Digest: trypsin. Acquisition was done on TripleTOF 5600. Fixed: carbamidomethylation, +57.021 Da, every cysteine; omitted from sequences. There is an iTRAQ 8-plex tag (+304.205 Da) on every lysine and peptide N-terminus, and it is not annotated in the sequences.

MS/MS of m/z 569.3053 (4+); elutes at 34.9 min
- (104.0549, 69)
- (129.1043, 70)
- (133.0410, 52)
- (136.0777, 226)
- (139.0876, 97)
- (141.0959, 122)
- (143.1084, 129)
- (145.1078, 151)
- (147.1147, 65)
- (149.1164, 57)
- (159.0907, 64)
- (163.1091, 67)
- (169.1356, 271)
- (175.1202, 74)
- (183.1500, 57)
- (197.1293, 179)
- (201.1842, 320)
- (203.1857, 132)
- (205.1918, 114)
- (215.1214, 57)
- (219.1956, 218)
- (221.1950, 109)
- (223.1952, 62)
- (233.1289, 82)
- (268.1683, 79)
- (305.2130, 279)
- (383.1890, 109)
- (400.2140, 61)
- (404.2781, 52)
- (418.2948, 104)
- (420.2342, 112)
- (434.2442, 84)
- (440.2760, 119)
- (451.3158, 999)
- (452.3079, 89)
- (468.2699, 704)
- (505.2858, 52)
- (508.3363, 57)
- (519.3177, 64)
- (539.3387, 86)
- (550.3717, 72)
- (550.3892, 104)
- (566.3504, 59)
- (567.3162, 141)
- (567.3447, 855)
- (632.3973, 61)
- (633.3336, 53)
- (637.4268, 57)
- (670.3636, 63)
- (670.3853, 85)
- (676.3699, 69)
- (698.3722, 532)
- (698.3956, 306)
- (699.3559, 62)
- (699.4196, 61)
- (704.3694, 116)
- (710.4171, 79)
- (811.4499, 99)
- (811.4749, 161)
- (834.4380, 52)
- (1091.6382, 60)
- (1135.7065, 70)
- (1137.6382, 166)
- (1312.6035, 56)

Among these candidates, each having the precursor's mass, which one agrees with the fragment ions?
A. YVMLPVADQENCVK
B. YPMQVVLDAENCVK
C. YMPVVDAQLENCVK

Candidate A, YVMLPVADQENCVK. How many b and y ions does each candidate match? 7 for A, 5 for B and 5 for C.

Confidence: high, 99%
Peak identities: 104.0549 M immonium, 136.0777 Y immonium, 169.1356 PV-28 internal, 197.1293 PV internal, 268.1683 PVA internal, 305.2130 cleaved tag, 440.2760 a1, 451.3158 y1, 468.2699 b1, 539.3387 a2, 550.3892 y2, 567.3447 b2, 670.3853 a3, 698.3956 b3, 710.4171 y3, 811.4749 b4